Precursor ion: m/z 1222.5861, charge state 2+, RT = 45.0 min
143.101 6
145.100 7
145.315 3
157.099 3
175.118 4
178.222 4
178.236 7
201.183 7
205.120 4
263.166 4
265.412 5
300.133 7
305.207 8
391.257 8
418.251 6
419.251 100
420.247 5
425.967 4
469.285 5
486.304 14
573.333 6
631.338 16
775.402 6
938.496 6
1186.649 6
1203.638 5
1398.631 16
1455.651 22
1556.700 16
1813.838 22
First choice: [+304.2054]-NPDGSITGPW[+15.9949]C[+58.0055]YTTSPTLR
ID confidence: 30%
Other candidates: [+304.2054]-NPDGSITGP[+15.9949]WC[+58.0055]YTTSPTLR (10%)
Too few site-determining ions to place the modification firmly.
Neutral mass: 2443.158 Da
Assignments for the leading candidate:
y1: 175.118
PW[+15.9949] internal: 300.133
a1: 391.257
b1: 419.251
y4: 486.304
y5: 573.333
b3: 631.338
y8: 938.496
y11: 1398.631
y12: 1455.651
y13: 1556.700
y16: 1813.838

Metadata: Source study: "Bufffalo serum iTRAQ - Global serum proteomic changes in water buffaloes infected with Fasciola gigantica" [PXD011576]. The origin of the sample is Bos taurus. Serum depleted of abundant proteins (ProteoMiner), trypsin digested, iTRAQ 8-plex labelled, pooled, high-pH reversed-phase fractionated; nanoLC C18 on Orbitrap Fusion Lumos, positive DDA. The sample: material: serum; extract: abundant protein depletion (ProteoMiner), tryptic peptides. The digest was prepared with trypsin. The peptide ions were fragmented by HCD.